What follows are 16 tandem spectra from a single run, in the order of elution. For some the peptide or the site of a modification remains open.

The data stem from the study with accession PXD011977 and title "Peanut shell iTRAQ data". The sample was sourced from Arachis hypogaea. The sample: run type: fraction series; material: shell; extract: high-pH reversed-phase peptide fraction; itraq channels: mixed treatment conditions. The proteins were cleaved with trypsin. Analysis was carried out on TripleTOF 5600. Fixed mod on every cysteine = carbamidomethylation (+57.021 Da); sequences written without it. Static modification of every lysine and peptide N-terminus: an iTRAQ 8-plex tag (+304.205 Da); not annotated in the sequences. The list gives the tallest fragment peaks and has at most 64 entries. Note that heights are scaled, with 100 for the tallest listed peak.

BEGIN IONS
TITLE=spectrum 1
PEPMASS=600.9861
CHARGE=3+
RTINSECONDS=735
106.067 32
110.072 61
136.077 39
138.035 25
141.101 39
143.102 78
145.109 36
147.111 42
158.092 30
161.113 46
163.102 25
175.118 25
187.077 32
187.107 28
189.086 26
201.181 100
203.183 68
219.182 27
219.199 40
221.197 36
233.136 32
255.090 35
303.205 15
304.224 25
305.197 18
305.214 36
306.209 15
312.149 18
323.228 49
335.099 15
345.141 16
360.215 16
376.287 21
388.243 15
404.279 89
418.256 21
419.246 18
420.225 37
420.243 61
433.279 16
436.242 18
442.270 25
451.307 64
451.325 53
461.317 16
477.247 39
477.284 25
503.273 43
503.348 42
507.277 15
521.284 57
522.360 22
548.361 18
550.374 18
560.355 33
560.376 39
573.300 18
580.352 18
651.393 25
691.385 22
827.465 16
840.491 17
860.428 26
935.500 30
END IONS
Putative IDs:
- VVGMEDTNEAK, probability 90%
Neutral mass: 1799.936 Da
Peak assignments:
305.214 → cleaved tag
376.287 → a1
404.279 → b1
451.325 → y1
503.348 → b2
522.360 → y2
560.376 → b3
651.393 → y3

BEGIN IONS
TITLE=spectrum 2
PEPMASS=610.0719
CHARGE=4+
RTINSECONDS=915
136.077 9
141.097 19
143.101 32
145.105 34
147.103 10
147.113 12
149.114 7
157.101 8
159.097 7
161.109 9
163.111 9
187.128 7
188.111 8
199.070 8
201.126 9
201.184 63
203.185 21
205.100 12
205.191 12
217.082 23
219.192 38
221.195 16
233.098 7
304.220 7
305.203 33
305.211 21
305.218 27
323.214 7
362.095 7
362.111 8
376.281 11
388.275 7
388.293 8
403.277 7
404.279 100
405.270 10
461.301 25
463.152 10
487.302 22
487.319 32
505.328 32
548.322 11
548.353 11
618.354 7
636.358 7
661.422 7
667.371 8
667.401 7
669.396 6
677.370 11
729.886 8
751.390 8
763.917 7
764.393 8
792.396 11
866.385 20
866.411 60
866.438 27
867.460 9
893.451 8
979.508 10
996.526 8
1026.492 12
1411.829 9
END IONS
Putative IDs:
- VTMDDIKDEDKES, probability 99%
Neutral mass: 2436.258 Da
Peak assignments:
217.082 → y2-H2O
305.211 → cleaved tag
376.281 → a1
404.279 → b1
487.319 → b2-H2O
505.328 → b2
618.354 → b3-H2O
636.358 → b3
667.401 → y3
677.370 → int(KDE)
729.886 → y7(2+)
751.390 → b4
763.917 → b8(2+)
792.396 → int(KDED)
866.411 → b5
893.451 → y5-H2O
979.508 → b6
1026.492 → y6
1411.829 → b7

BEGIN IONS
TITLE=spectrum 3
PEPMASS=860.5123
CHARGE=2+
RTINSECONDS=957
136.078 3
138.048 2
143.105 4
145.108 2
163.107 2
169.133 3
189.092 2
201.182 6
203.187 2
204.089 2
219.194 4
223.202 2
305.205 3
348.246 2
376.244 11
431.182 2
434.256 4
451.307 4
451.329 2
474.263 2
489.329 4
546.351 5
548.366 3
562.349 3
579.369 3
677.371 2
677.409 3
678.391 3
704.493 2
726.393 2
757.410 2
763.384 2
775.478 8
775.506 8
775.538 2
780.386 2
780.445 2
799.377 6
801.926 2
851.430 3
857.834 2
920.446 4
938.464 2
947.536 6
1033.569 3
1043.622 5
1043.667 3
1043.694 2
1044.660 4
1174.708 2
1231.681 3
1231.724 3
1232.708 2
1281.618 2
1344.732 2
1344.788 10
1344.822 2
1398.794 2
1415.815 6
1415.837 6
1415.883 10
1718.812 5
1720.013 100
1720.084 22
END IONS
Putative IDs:
- ALGMPLERPK, probability 85%
- ALGMPLREPK, probability 5%
Neutral mass: 1719.010 Da
Peak assignments (best match):
348.246 → a1
376.244 → b1
451.307 → y1
489.329 → b2
546.351 → b3
548.366 → y2
677.409 → b4
1043.667 → y6
1174.708 → y7
1231.724 → y8
1344.788 → y9

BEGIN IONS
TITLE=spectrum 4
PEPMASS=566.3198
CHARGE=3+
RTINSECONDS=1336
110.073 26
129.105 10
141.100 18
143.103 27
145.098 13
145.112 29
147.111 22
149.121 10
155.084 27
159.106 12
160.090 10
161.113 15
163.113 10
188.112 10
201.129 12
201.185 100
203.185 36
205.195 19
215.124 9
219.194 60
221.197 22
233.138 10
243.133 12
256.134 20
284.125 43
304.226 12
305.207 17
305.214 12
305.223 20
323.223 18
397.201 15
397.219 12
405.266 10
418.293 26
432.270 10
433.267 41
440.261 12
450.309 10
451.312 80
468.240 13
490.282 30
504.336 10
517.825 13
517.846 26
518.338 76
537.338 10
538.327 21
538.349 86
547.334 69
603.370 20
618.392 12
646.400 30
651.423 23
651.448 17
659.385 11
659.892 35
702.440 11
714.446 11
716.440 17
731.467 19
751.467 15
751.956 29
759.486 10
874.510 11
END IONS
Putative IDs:
- IEVLDEENK, probability 85%
Neutral mass: 1695.938 Da
Peak assignments:
305.207 → cleaved tag
418.293 → b1
451.312 → y1
547.334 → b2
646.400 → b3
759.486 → b4
874.510 → b5

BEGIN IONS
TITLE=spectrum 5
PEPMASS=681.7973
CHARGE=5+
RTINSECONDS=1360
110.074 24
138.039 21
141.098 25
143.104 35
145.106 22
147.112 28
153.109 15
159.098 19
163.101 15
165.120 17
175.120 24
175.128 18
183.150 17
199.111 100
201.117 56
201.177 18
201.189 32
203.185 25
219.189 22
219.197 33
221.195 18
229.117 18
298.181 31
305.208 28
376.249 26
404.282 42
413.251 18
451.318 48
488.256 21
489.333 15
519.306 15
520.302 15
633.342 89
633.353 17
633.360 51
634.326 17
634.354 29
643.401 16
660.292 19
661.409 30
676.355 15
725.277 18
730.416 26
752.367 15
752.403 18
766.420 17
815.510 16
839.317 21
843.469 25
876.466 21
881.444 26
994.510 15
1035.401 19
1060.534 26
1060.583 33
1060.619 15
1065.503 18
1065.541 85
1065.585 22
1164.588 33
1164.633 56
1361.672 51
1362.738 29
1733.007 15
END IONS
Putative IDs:
- VISGPAEKPMIVVNYKGEEK, probability 60%
Neutral mass: 3403.950 Da
Peak assignments:
404.282 → b1
451.318 → y1
643.401 → b4-H2O
661.409 → b4
766.420 → y4

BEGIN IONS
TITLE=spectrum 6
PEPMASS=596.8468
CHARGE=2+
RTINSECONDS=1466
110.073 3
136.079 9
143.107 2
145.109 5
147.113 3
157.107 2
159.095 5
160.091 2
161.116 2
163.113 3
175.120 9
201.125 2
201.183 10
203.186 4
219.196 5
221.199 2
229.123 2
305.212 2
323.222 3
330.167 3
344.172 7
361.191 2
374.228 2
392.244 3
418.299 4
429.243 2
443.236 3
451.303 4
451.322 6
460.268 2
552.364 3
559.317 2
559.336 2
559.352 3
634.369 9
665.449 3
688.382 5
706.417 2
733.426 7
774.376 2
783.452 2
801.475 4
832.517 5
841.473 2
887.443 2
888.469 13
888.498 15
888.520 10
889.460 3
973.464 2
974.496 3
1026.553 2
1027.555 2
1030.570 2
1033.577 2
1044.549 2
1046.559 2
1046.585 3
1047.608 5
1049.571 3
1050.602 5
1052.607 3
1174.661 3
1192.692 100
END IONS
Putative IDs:
- SLEVVWR, probability 99%
Neutral mass: 1191.679 Da
Peak assignments:
157.107 → y1-H2O
175.120 → y1
305.212 → cleaved tag
344.172 → y2-NH3
361.191 → y2
392.244 → b1
443.236 → y3-NH3
460.268 → y3
559.336 → y4
634.369 → b3
688.382 → y5
733.426 → b4
783.452 → y6-H2O
801.475 → y6
832.517 → b5

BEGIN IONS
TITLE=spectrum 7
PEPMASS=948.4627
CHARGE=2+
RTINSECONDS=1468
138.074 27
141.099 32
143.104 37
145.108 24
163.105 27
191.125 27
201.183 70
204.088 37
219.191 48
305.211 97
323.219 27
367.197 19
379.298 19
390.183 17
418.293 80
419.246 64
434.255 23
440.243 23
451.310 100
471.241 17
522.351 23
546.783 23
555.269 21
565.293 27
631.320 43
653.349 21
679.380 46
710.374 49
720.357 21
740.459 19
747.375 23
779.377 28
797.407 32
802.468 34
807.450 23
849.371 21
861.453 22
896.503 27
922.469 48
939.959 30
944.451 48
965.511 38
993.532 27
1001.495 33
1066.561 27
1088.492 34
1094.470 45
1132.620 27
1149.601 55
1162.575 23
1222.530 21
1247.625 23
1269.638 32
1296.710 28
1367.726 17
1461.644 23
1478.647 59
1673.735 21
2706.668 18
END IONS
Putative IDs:
- IQQQMMSNPDLMR, probability 90%
Neutral mass: 1894.911 Da
Peak assignments:
305.211 → cleaved tag
418.293 → b1
419.246 → y3
631.320 → y5
802.468 → b4
939.959 → prec-NH3(2+)
1094.470 → y9
1222.530 → y10
1478.647 → y12

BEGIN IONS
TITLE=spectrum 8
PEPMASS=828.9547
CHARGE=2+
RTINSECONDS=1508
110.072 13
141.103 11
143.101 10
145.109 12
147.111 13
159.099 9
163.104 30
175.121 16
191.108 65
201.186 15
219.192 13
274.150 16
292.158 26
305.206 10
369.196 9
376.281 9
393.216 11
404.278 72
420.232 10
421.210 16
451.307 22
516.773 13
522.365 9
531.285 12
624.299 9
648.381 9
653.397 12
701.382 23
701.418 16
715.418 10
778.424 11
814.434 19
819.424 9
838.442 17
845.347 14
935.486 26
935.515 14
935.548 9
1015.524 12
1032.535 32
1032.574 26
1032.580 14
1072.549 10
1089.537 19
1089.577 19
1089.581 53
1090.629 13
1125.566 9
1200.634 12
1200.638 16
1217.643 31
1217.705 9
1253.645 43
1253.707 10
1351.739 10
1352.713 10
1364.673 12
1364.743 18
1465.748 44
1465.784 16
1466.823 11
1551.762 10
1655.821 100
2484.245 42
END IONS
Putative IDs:
- VPDMASVMAK, probability 90%
Neutral mass: 1655.895 Da
Peak assignments:
376.281 → a1
404.278 → b1
522.365 → y2
653.397 → y3
1253.645 → y9

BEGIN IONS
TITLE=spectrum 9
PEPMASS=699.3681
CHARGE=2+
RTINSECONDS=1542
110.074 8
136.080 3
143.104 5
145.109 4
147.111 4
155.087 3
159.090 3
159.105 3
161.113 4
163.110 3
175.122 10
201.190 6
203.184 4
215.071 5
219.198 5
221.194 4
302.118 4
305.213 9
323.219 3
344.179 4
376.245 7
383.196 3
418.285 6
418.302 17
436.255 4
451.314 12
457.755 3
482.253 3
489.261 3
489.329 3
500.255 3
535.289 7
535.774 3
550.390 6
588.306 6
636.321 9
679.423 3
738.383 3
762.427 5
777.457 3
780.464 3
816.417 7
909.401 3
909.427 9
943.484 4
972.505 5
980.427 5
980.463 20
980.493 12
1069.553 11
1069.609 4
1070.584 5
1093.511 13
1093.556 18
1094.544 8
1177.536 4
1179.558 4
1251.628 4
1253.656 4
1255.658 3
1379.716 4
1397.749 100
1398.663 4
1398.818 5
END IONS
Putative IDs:
- IASGEFQWR, probability 99%
Neutral mass: 1396.722 Da
Peak assignments:
159.090 → immonium W
175.122 → y1
305.213 → cleaved tag
344.179 → y2-NH3
383.196 → y5(2+)
418.302 → b1
489.261 → y3
489.329 → b2
636.321 → y4
762.427 → b5
909.427 → y7
980.463 → y8
1397.749 → prec

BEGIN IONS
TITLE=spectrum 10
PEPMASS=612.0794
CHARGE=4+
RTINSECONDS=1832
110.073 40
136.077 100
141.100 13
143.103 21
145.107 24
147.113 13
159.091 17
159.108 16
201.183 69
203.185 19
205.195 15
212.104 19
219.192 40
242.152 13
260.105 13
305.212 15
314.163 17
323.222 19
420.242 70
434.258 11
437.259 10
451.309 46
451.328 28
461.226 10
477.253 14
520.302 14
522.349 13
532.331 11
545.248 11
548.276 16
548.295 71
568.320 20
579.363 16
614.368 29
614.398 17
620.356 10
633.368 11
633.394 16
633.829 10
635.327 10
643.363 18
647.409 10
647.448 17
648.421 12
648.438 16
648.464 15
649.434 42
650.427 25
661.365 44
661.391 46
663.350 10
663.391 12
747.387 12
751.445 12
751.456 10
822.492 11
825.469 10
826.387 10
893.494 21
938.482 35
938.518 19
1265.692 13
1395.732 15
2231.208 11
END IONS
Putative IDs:
- DQLYNLQMLEAAHYK, probability 99%
Neutral mass: 2444.288 Da
Peak assignments:
110.073 → immonium H
136.077 → immonium Y
305.212 → cleaved tag
420.242 → b1
451.309 → y1
520.302 → a2
548.295 → b2
568.320 → y7(2+)
633.394 → a3
643.363 → b3-H2O
661.391 → b3
751.445 → y3
822.492 → y4
938.482 → b5

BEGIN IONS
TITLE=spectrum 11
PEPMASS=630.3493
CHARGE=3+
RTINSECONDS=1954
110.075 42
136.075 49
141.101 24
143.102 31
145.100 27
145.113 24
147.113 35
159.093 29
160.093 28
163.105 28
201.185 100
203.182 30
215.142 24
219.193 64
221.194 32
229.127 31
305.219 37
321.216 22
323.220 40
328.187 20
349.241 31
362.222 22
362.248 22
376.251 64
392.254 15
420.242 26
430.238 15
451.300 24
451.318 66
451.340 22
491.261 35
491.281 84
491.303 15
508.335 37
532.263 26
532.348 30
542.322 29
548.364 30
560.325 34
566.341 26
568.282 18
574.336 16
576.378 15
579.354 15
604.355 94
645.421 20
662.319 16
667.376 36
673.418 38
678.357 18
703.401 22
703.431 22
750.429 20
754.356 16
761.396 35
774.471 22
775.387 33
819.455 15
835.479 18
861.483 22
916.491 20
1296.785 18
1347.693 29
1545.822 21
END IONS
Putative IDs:
- ADLVASLTM(ox)TDK, probability 99%
Neutral mass: 1888.026 Da
Peak assignments:
328.187 → int(DLV)
376.251 → b1
451.318 → y1
491.281 → b2
566.341 → y2
604.355 → b3
703.431 → b4
750.429 → y4-CH4SO
774.471 → b5
861.483 → b6

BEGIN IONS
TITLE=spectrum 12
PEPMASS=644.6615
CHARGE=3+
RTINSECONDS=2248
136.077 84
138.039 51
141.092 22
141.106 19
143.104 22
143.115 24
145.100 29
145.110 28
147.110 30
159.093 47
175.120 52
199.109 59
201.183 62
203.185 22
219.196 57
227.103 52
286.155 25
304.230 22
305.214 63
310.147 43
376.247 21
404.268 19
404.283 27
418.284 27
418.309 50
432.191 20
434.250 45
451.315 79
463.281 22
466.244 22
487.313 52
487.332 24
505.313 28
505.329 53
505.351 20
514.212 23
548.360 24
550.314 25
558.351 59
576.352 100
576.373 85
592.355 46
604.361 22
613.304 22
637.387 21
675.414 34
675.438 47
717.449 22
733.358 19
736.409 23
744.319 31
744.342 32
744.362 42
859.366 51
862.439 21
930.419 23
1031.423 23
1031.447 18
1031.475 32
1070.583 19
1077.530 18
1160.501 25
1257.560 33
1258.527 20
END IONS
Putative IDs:
- LSAVPETADMFYQR, probability 99%
Neutral mass: 1930.963 Da
Peak assignments:
136.077 → immonium Y
175.120 → y1
286.155 → y2-NH3
305.214 → cleaved tag
466.244 → y3
487.313 → b2-H2O
505.329 → b2
548.360 → a3
558.351 → b3-H2O
576.373 → b3
613.304 → y4
675.438 → b4
744.342 → y5
859.366 → y6
930.419 → y7
1031.475 → y8
1160.501 → y9
1257.560 → y10

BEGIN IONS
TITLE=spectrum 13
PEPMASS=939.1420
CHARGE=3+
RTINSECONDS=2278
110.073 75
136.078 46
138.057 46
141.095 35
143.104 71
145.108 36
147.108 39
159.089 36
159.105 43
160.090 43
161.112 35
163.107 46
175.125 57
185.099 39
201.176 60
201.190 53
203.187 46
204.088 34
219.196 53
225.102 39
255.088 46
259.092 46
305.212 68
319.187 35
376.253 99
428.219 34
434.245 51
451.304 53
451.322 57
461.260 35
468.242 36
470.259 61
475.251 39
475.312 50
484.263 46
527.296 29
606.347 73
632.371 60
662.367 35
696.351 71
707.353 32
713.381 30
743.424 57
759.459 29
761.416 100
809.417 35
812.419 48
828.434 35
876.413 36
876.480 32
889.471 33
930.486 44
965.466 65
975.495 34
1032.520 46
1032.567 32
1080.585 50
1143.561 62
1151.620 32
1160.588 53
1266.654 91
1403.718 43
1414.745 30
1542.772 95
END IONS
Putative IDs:
- AVMHSHLADFELQGVDELSSVAR, probability 99%
Neutral mass: 2814.404 Da
Peak assignments:
110.073 → immonium H
305.212 → cleaved tag
376.253 → b1
475.251 → b6-H2O(2+)
475.312 → b2
484.263 → b6(2+)
606.347 → b3
632.371 → y6
707.353 → b10(2+)
743.424 → b4
761.416 → y7
828.434 → b12(2+)
975.495 → y9
1032.520 → y10
1080.585 → b7
1143.561 → y11-NH3
1151.620 → b8
1160.588 → y11
1266.654 → b9
1542.772 → b11

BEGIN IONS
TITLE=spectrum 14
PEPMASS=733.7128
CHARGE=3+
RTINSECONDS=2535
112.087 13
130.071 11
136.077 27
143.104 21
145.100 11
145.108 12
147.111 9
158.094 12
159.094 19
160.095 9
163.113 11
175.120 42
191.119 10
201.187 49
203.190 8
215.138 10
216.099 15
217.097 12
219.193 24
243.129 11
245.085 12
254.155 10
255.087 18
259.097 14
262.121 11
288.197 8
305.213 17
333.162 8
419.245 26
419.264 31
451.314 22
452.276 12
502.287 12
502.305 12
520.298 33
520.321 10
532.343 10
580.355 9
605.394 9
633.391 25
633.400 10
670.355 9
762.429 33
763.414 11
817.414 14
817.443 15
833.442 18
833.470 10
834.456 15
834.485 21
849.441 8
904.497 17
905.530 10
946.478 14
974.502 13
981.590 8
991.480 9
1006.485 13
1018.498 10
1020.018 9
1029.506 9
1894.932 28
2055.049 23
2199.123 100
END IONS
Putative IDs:
- NTLEAAFNAEFNEIRR, probability 99%
Neutral mass: 2198.117 Da
Peak assignments:
112.087 → immonium R-NH3
158.094 → y1-NH3
175.120 → y1
305.213 → cleaved tag
419.264 → b1
502.287 → b2-H2O
520.298 → b2
605.394 → a3
633.391 → b3
670.355 → y5-NH3
762.429 → b4
817.443 → y6-NH3
833.470 → b5
834.456 → y6
904.497 → b6
946.478 → y7-NH3

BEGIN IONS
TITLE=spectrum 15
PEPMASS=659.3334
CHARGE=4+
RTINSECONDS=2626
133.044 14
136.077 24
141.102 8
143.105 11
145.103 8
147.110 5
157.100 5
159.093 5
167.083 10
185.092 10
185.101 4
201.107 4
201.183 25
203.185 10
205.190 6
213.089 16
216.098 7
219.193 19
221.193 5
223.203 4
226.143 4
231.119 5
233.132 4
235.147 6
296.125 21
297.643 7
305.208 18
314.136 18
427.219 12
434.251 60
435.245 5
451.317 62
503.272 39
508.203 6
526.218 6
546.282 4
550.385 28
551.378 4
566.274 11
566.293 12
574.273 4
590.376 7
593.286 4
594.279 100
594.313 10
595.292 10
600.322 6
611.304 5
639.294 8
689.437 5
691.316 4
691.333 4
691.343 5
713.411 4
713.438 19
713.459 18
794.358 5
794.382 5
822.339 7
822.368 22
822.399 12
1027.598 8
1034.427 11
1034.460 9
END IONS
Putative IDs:
- ECPMPDPSELFTNVYVK, probability 99%
Neutral mass: 2633.304 Da
Peak assignments:
133.044 → immonium C(cam)
136.077 → immonium Y
167.083 → int(PS-H2O)
185.092 → int(PS)
216.098 → int(TN)
296.125 → int(PSE-H2O)
314.136 → int(PSE)
427.219 → int(PSEL)
434.251 → b1
451.317 → y1
550.385 → y2
566.293 → a2
594.279 → b2
639.294 → int(PDPSEL)
691.343 → b3
713.459 → y3
794.382 → a4
822.368 → b4
1027.598 → y6
1034.460 → b6

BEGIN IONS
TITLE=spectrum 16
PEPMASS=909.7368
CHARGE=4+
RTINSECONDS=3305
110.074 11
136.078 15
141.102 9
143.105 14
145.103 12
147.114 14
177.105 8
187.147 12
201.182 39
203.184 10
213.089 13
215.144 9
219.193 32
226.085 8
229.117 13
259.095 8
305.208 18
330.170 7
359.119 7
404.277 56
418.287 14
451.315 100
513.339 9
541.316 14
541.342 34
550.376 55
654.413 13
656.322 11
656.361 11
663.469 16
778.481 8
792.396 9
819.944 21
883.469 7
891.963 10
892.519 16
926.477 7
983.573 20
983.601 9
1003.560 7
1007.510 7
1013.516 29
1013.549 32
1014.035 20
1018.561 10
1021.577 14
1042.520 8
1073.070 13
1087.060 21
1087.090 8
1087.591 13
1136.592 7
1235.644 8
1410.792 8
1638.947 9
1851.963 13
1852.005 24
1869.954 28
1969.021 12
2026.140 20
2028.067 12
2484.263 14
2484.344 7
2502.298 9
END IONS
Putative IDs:
- VHILTDGRDVLDGSSVGFVETLENDLVK, probability 99%
Neutral mass: 3634.918 Da
Peak assignments:
229.117 → int(LD)
305.208 → cleaved tag
359.119 → int(END)
404.277 → b1
451.315 → y1
513.339 → a2
541.342 → b2
550.376 → y2
654.413 → b3
656.361 → b9(2+)
663.469 → y3
778.481 → y4
819.944 → b12(2+)
883.469 → b14-NH3(2+)
891.963 → b14(2+)
892.519 → y5
926.477 → b15-H2O(2+)
983.573 → b6
1003.560 → y6-H2O
1013.549 → b17(2+)
1021.577 → y6
1087.090 → b18(2+)
1087.591 → b18(2+) iso1
1136.592 → b19(2+)
1410.792 → b10
1852.005 → b15-H2O
1869.954 → b15
1969.021 → b16
2484.344 → b21-H2O
2502.298 → b21